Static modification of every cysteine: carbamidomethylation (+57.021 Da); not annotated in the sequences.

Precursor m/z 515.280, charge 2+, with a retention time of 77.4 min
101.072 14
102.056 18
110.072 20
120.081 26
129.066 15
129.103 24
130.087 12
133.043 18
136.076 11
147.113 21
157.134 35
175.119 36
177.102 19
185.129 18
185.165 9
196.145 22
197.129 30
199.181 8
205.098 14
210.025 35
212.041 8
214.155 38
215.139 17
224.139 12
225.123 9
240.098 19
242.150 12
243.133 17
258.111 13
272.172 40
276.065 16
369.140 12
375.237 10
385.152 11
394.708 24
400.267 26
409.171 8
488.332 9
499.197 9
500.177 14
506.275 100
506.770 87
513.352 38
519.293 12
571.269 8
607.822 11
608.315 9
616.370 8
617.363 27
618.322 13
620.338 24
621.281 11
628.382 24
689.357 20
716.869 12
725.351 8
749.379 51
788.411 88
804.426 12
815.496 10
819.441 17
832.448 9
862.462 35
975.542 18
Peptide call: QICDIKPR (0.99)
Modified residues: only the fixed ones
Molecular formula: C43H76N14O13S
Calculated mass: 1028.5437 Da
Matched intensity: 45%
Protein match: Titin (TTN, Q8WZ42)
Residues: 13896-13903
Observed mass: 1028.545 Da
Stretches of unproven order: Q1-I2
Peak identities: parent-H2O^2 506.275; y6 788.411; parent-NH3^2 506.770; y2 272.172; a2 214.155; y4 513.352; y1 175.119; y3 400.267; y5 628.382; y6^2 394.708; C(cam) immonium 133.043; int CD 276.065; b4-NH3 500.177; a1 101.072; b2 242.150; b2-H2O 224.139; b3-NH3 385.152; b4-H2O 499.197; b2-NH3 225.123

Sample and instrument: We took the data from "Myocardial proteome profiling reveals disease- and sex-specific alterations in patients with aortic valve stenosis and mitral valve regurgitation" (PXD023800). Species sampled: Homo sapiens. Sample details: run type: pooled QC; method: Q Exactive HF-X, label-free data-dependent acquisition, unfractionated. The digest was prepared with trypsin. Tandem mass spectra were obtained by HCD.